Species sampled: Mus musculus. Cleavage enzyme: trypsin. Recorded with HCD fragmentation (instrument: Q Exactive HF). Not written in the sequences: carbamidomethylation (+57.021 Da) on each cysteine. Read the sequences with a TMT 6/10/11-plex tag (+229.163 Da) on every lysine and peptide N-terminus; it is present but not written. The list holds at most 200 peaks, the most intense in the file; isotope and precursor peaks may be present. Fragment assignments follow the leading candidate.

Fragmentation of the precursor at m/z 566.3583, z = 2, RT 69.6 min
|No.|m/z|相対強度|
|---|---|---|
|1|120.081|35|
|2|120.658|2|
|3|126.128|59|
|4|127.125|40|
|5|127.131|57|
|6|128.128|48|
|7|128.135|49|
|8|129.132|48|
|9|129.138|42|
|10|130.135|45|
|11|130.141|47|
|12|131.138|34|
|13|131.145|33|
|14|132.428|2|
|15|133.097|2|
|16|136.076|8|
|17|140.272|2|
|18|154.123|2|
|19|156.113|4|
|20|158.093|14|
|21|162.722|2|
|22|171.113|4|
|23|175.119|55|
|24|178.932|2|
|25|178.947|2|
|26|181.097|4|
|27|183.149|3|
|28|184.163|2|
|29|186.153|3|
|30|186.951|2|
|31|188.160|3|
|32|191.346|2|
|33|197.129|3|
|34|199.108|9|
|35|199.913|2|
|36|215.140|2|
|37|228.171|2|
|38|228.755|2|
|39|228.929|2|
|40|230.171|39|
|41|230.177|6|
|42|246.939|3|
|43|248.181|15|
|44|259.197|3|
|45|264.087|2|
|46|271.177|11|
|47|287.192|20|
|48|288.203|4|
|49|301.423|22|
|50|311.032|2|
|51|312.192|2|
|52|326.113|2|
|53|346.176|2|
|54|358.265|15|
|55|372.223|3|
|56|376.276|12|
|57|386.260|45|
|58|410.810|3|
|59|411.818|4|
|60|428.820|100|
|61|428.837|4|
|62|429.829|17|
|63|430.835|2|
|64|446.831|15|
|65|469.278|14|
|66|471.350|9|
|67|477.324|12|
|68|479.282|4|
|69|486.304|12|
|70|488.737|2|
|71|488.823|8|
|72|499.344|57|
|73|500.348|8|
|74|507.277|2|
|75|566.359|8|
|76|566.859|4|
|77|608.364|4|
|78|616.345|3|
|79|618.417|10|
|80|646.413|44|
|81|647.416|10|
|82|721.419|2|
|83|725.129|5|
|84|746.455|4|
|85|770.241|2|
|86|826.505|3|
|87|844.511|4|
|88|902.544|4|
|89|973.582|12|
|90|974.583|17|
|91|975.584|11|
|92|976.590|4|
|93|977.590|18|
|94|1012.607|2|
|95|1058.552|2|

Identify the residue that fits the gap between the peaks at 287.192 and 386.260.
The spacing of 99.068 matches valine (V), whose residue mass is 99.068.

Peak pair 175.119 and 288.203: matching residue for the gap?
The separation is 113.084, consistent with leucine or isoleucine (L/I) at residue mass 113.084.

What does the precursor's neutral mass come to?
1130.702 Da, found by subtracting 1.00728 from the m/z and multiplying the difference by 2.

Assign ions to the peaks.
126.128	reporter ion
127.131	reporter ion
499.344	b3
175.119	y1
128.135	reporter ion
128.128	reporter ion
129.132	reporter ion
130.141	reporter ion
386.260	b2
130.135	reporter ion
646.413	b4
129.138	reporter ion
127.125	reporter ion
230.171	whole tag
120.081	imm F
131.138	reporter ion
131.145	reporter ion
287.192	b1
358.265	a2
158.093	y1-NH3
469.278	y4-NH3
486.304	y4
271.177	y2-NH3
647.416	b4 M+1
618.417	a4
471.350	a3
199.108	PT internal
566.359	p++
500.348	b3 M+1
288.203	y2
171.113	PT-CO internal
746.455	y6
844.511	b6
566.859	p++ M+1
181.097	PT-H2O internal
616.345	y5-NH3
372.223	y3-NH3
259.197	a1
197.129	TL-H2O internal
826.505	b6-H2O
312.192	PTL internal
215.140	TL internal
346.176	FPT internal

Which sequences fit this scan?
GVIFPTLR 99%

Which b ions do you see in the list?
b1, b2, b3, b4 and b6.

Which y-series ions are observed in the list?
y1, y2, y4 and y6.